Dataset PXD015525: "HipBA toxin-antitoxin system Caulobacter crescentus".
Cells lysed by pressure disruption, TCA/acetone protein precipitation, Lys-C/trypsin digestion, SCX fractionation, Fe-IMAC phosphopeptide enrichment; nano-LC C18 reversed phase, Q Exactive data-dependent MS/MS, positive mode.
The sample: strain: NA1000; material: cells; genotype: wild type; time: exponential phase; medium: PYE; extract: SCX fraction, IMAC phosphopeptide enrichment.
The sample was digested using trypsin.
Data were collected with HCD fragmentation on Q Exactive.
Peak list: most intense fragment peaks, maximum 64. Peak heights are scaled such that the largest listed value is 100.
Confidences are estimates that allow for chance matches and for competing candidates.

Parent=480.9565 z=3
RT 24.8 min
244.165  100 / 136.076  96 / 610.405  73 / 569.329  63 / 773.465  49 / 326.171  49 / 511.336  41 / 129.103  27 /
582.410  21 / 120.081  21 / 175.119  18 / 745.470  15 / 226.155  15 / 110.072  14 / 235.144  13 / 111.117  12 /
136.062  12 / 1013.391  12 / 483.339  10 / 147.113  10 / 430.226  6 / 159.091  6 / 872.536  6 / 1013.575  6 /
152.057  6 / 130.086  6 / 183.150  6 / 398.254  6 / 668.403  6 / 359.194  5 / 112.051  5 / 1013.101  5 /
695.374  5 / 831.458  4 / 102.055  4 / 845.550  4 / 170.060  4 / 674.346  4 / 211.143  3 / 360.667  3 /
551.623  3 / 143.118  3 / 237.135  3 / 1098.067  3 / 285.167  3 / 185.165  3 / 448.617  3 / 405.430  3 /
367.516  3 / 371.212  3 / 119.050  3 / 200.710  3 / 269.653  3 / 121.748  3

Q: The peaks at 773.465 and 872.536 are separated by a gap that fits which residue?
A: The separation is 99.071, consistent with valine (V) at residue mass 99.068.

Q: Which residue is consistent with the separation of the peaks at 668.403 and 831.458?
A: Peak-to-peak difference 163.055; matches tyrosine (Y), residue mass 163.063.

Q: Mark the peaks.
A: 147.113 [y1], 244.165 [y2], 359.194 [y3], 569.329 [y5], 285.167 [y5^2+], 668.403 [y6], 831.458 [y7], 398.254 [b4], 511.336 [b5], 610.405 [b6], 773.465 [b7], 872.536 [b8], 129.103 [y1-18], 130.086 [y1-17], 226.155 [y2-18], 483.339 [a5], 582.410 [a6], 745.470 [a7], 183.150 [internal PI-28], 211.143 [internal PI], 326.171 [internal PID], 136.076 [immonium Y]

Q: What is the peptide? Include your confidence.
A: RALGLVYVPIDPK
Estimated probability: 0.99

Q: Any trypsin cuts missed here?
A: Uncut after R1; total 1.

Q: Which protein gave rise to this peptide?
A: Alpha2 macroglobulin domain-containing extracellular protein (CCNA_03686, A0A0H3CDR9), residues 889 to 901.